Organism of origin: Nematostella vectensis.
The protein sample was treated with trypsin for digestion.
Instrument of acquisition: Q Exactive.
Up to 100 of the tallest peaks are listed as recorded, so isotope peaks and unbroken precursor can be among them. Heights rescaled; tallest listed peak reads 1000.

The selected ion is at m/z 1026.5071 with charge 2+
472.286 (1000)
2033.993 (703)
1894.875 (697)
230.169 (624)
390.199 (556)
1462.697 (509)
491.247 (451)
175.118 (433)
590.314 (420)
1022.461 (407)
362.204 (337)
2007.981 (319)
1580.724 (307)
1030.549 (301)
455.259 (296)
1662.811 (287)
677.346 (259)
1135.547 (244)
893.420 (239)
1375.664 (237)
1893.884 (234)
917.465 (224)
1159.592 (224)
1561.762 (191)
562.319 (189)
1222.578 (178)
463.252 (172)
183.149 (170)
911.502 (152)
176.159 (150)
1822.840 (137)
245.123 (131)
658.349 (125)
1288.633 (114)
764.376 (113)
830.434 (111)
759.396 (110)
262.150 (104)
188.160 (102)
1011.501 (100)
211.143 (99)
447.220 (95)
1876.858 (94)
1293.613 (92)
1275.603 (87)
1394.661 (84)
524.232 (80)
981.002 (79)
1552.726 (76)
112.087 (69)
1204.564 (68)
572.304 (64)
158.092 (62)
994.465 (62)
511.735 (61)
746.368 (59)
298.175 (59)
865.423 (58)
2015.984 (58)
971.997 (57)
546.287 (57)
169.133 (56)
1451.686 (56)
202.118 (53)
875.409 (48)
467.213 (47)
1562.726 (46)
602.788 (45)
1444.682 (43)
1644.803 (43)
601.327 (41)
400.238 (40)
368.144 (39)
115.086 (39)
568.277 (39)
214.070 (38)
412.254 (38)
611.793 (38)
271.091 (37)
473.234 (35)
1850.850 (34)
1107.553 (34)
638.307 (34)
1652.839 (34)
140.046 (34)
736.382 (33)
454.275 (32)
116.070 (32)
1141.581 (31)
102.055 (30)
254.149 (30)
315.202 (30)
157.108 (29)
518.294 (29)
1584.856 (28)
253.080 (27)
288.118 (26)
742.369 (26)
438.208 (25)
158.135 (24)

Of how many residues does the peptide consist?
17 residues.

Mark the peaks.
102.055,immonium E
112.087,immonium R-17
157.108,y1-18
158.092,y1-17
175.118,y1
183.149,int. PI-28
211.143,int. PI
230.169,cleaved tag
245.123,y2-17
262.150,y2
288.118,int. TGE
298.175,int. PIS
362.204,a1
390.199,b1
454.275,y4-18
455.259,y4-17
463.252,a2
472.286,y4
473.234,b2-18
491.247,b2
562.319,a3
572.304,b3-18
590.314,b3
601.327,y5
658.349,y6
677.346,b4
736.382,a5
742.369,y7-17
746.368,b5-18
759.396,y7
764.376,b5
830.434,y8
865.423,a6
875.409,b6-18
893.420,b6
917.465,y9
994.465,a7
1022.461,b7
1030.549,y10
1107.553,a8
1135.547,b8
1141.581,y11-18
1159.592,y11
1204.564,b9-18
1222.578,b9
1275.603,b10-18
1288.633,y12
1293.613,b10
1375.664,y13
1394.661,b11
1444.682,y14-18
1451.686,b12
1462.697,y14
1552.726,a13
1561.762,y15
1562.726,b13-18
1580.724,b13
1644.803,y16-18
1662.811,y16

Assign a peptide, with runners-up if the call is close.
(+229.16)-C(+57.02)TVSSEELSATGEPISR (99%)

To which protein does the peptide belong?
Lethal giant larvae homologue 2 domain-containing protein (NEMVEDRAFT_v1g85009, A7RKR7), residues 624 to 640.

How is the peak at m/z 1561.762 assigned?
Peak m/z 1561.762 -> y15: the last 15 residues (VSSEELSATGEPISR), charge 1+.

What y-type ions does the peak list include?
y1, y2, y4, y5, y6, y7, y8, y9, y10, y11, y12, y13, y14, y15 and y16.